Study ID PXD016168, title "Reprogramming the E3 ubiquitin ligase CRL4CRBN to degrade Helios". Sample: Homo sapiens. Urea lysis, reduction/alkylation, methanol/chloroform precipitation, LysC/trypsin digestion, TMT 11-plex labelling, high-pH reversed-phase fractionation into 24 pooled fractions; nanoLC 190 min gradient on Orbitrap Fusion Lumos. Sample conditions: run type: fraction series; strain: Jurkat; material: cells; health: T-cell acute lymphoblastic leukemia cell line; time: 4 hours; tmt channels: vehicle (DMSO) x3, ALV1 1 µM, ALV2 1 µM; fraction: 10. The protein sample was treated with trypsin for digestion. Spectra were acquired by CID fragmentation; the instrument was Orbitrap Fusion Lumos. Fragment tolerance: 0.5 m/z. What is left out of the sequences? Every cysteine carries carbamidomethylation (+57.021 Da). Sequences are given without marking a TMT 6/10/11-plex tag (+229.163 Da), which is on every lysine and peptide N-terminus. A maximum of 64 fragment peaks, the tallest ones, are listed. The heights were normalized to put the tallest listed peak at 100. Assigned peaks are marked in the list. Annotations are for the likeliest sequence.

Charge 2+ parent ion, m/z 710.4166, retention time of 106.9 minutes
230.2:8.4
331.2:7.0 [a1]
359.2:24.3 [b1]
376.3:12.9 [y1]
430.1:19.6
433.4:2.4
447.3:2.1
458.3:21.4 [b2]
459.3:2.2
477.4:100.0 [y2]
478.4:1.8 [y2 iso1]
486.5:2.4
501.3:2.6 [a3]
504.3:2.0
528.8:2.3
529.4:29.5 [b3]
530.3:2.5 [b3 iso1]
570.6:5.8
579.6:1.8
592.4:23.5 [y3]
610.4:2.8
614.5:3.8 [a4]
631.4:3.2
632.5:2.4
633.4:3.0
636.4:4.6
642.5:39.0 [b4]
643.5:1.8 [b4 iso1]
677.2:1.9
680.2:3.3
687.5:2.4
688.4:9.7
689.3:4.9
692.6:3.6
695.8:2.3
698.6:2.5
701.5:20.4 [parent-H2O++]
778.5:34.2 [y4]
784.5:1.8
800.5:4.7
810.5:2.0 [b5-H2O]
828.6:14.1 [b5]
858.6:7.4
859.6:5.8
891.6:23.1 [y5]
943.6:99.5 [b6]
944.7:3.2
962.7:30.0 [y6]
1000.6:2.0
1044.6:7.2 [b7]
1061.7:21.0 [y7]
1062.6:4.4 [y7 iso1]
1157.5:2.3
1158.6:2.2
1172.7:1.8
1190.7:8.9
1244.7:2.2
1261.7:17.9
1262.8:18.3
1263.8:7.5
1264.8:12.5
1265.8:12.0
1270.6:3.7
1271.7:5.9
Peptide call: Q[Deamidated]VALWDTK
Confidence: confident, 99%
Mods: deamidation on Q1; Chemical formula: C60[13C]8H108N12[15N]2O18; Precursor error: +0.8 ppm; Intensity explained: 71%; Bond coverage: 7 of 7; Organism: Homo sapiens